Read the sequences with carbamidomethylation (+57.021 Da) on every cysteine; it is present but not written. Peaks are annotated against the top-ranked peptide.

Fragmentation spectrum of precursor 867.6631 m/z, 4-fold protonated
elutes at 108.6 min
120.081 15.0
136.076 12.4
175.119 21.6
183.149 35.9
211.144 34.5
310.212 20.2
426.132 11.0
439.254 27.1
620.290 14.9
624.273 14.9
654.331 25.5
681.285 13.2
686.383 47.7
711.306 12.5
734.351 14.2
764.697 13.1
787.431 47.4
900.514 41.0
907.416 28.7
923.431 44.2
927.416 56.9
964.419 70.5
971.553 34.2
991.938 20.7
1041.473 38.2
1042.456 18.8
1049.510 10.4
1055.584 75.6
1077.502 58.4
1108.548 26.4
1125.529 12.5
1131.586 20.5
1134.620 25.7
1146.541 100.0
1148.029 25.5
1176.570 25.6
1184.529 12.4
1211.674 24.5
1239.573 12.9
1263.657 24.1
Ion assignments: {"136.076": "Imm-Y", "175.119": "y1", "183.149": "int(PI-CO)", "211.144": "int(PI)", "310.212": "int(IVP)", "439.254": "int(PIVE)", "654.331": "y5", "734.351": "y13^2", "764.697": "y20^3", "923.431": "y8", "927.416": "y16^2", "964.419": "b9", "991.938": "y17^2", "1041.473": "y18^2", "1049.510": "a10", "1077.502": "b10", "1108.548": "y10", "1146.541": "y20^2", "1176.570": "b11"}
Peptide: YAALCQEAGIVPIVEPECLMDGKPGDHNIDR
Reliability: high, 90%
Other contenders: none found
Molecular formula: C148H235N41O49S3; Calculated mass: 3466.6319 Da; Precursor error: -2.5 ppm; Bonds covered: 11 of 30; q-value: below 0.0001; Residues the ladder does not order: Y1-G9, P12-I13, P16-C18, L19-D21, G22-K23, P24-D26, H27-D30
Likely interfering peptide: NHDTGVSPVFAGGVEYAITPEIATR/3 at m/z 867.77, with b6 624.273, y6 686.383, b7 711.306, y7 787.431, y8 900.514, y9 971.553, b11 1125.529, y10 1134.620, b13 1239.573, y11 1263.657

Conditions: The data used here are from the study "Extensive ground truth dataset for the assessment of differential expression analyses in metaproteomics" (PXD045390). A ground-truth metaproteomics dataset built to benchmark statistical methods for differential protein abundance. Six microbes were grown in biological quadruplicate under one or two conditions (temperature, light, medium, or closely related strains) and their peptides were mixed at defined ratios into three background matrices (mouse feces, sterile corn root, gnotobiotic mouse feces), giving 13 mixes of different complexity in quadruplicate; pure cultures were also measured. Cleavage enzyme: trypsin. The mass spectrometer used was Orbitrap Exploris 480, with HCD as the fragmentation method.